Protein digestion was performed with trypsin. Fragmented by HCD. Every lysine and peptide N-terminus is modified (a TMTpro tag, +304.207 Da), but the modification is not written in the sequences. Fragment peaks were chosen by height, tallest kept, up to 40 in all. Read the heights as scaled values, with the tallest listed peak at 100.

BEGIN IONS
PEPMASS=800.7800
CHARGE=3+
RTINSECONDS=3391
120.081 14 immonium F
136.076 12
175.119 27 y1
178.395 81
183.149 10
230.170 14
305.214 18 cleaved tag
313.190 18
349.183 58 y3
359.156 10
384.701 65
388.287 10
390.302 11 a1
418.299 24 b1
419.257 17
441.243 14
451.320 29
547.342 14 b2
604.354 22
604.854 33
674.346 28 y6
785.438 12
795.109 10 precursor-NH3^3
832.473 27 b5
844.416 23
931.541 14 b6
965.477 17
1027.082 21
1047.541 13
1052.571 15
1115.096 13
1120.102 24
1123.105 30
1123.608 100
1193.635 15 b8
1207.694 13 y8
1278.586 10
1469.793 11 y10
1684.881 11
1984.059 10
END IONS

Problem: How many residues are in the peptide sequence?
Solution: 16 residues long.

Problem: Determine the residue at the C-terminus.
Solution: R (arginine).

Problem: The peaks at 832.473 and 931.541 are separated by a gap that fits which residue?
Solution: Gap of 99.068 observed, consistent with residue mass 99.068 for valine (V).

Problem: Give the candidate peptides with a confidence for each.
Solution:
1. LEGIDVFDTKPLDSSR	firm

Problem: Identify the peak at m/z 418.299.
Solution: The identity of the m/z 418.299 peak is b1: the first residue (L), charge 1+.

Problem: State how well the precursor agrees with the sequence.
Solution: The deviation from the calculated m/z of 800.7804 is -0.5 ppm.

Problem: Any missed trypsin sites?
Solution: No, none.